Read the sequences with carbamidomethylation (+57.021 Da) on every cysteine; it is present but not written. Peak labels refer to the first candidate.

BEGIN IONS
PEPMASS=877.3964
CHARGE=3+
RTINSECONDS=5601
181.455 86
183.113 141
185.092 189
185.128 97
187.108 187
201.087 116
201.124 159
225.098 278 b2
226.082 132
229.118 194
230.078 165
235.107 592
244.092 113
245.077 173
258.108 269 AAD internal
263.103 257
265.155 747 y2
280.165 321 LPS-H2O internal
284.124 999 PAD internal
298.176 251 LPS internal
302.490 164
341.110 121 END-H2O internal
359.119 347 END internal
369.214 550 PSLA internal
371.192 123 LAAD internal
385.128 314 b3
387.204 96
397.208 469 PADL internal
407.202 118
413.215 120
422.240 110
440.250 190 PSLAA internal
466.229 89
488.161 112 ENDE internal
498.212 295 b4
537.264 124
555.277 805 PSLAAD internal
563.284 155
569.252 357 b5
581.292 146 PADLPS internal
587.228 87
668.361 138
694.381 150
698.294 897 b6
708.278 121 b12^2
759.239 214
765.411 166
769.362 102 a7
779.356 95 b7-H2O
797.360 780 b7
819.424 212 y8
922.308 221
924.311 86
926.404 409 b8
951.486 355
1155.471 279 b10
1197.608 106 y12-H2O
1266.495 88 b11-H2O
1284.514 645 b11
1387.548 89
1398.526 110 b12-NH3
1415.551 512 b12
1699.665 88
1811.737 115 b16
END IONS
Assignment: SHCIAEVENDEMPADLPSLAADFV
Chance of being right: 99%
Alternatives: none
Calculated mass: 2629.1676 Da; Explained intensity: 68%; Source protein: Albumin (ALB, P02768); Position in protein: 311-334; Species: Homo sapiens; Neutral mass: 2629.167 Da; Cleavage: one end was not made by the enzyme; Residues whose order the peaks leave open: S1-H2, N9-D10, P13-L16, P17-D22, F23-V24

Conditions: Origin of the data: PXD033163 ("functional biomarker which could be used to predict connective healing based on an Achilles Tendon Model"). The biological source of the sample is Homo sapiens. Recorded for this sample: material: Achilles tendon biopsy; clinical group: acute Achilles tendon rupture; method: C18 nanoLC, Q Exactive HF, data-dependent HCD. Proteins were proteolysed with trypsin. Fragmentation type: HCD.